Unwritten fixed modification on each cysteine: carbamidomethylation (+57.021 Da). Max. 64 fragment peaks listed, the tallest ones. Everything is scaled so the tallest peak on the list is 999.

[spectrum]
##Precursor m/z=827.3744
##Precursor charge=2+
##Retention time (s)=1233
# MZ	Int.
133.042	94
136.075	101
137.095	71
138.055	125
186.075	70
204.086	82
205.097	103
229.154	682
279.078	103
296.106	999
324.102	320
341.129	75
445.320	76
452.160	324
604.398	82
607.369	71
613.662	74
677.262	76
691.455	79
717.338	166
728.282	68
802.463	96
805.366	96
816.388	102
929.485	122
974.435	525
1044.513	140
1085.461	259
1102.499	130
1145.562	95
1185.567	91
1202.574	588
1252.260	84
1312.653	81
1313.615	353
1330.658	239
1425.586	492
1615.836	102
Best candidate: CYQGTDIVRGCDPL (prob. 99%)
Precursor mass error: +3.4 ppm; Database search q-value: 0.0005; Protein: ADAMTS-like protein 2 (Adamtsl2, Q7TSK7)
Annotation:
mz,ion
133.042,a1
136.075,Y immonium
229.154,y2
296.106,a2
324.102,b2
452.160,b3
717.338,y6
929.485,y8
1044.513,y9
1145.562,y10
1185.567,y11-NH3
1202.574,y11
1313.615,y12-NH3
1425.586,b12

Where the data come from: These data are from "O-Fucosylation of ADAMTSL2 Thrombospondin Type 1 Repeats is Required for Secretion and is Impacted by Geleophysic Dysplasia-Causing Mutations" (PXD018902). Taxonomy: Mus musculus. Recorded for this sample: strain: HEK293T (expression host); material: purified recombinant ADAMTSL2-Myc-6xHis protein. Proteins were proteolysed with chymotrypsin. The peptide ions were fragmented by HCD; the mass spectrometer was Q Exactive.